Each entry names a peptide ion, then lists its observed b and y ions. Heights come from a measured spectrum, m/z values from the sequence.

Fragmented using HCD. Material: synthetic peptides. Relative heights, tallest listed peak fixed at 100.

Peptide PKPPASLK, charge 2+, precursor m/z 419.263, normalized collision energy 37
147.113	29	y1+
226.155	23	b2+
260.197	6	y2+
306.689	13	y6++
347.229	12	y3+
515.319	45	y5+
612.372	100	y6+

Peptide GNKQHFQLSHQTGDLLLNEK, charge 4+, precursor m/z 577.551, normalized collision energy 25
147.113	20	y1+
172.072	5	b2+
252.145	8	y4++
276.155	12	y2+
283.146	15	b5++
308.687	5	y5++
356.680	13	b6++
365.229	5	y6++
390.198	33	y3+
393.200	7	b10+++
420.709	6	b7++
435.886	66	b11+++
469.569	76	b12+++
488.576	20	b13+++
503.282	84	y4+
526.918	70	b14+++
564.613	25	b15+++
565.284	31	b5+
565.806	21	y10++
581.641	13	y15+++
589.297	100	b10++
602.308	16	b16+++
616.366	55	y5+
627.327	10	y16+++
653.326	15	b11++
677.852	7	y12++
712.711	47	y18+++
729.451	22	y6+
732.361	13	b13++
734.394	18	y13++
789.874	58	b14++
798.423	15	y14++
844.477	18	y7+
846.416	66	b15++
871.957	15	y15++
901.499	59	y8+
902.958	34	b16++
940.487	5	y16++
959.500	10	b17++
1002.547	46	y9+

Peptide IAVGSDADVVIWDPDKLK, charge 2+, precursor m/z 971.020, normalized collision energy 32
147.113	19	y1+
185.128	48	b2+
260.197	10	y2+
284.197	7	b3+
388.292	14	y3+
543.277	5	b6+
600.372	100	y5+
715.398	25	y6+
729.341	17	b8+
757.398	8	y13++
828.410	10	b9+
829.425	12	y15++
878.959	8	y16++
901.478	34	y7+
914.478	9	y17++
927.478	12	b10+
1014.562	31	y8+
1113.630	34	y9+
1212.699	14	y10+
1327.726	14	y11+
1398.763	7	y12+
1513.790	11	y13+
1600.822	5	y14+
1657.843	11	y15+
1756.912	5	y16+

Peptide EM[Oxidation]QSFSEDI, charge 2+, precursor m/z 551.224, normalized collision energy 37
132.102	100	y1+
247.129	65	y2+
277.085	37	b2+
405.144	17	b3+
492.176	16	b4+

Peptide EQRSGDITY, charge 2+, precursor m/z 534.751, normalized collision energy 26
182.081	100	y1+
258.108	2	b2+
283.129	87	y2+
337.149	4	b6++
393.691	12	b7++
396.213	2	y3+
414.210	3	b3+
444.215	34	b8++
470.230	1	y8++
501.242	1	b4+
511.240	1	y4+
558.263	1	b5+
568.261	1	y5+
655.293	10	y6+
673.290	19	b6+
786.374	39	b7+
811.394	2	y7+
887.422	30	b8+
939.453	1	y8+

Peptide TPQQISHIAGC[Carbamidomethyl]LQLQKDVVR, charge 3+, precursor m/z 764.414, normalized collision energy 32
175.119	48	y1+
199.108	28	b2+
274.187	6	y2+
327.166	15	b3+
373.256	50	y3+
396.704	15	b7++
429.264	14	y7++
453.246	10	b8++
455.225	38	b4+
488.283	32	y4+
488.764	10	b9++
493.293	14	y8++
517.275	8	b10++
549.835	14	y9++
568.309	27	b5+
597.290	26	b11++
616.378	37	y5+
629.850	11	y10++
653.832	11	b12++
655.341	10	b6+
658.361	24	y11++
693.880	39	y12++
717.862	33	b13++
744.436	74	y6+
750.422	54	y13++
774.404	23	b14++
792.400	19	b7+
818.951	31	y14++
857.520	74	y7+
862.467	100	y15++
905.484	18	b8+
919.009	44	y16++
959.994	10	b17++
976.521	12	b9+
983.039	34	y17++
985.579	37	y8+
1033.542	12	b10+
1047.068	33	y18++
1098.663	15	y9+
1193.573	7	b11+
1258.694	7	y10+
1306.657	9	b12+
1315.715	23	y11+
1386.752	30	y12+
1499.836	6	y13+

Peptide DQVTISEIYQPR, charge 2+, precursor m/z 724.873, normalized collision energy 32
175.119	4	y1+
244.093	100	b2+
272.172	23	y2+
343.161	17	b3+
400.230	10	y3+
444.209	11	b4+
557.293	2	b5+
563.294	18	y4+
644.325	1	b6+
676.378	18	y5+
773.368	1	b7+
805.420	14	y6+
886.452	1	b8+
892.452	70	y7+
1005.536	28	y8+
1106.584	53	y9+
1205.652	17	y10+

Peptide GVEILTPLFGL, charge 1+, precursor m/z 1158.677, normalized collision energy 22
336.192	5	y3+
512.308	9	b5+
546.329	100	y5+
613.356	32	b6+
647.376	23	y6+
760.460	6	y7+
823.492	11	b8+
970.561	42	b9+
1027.582	35	b10+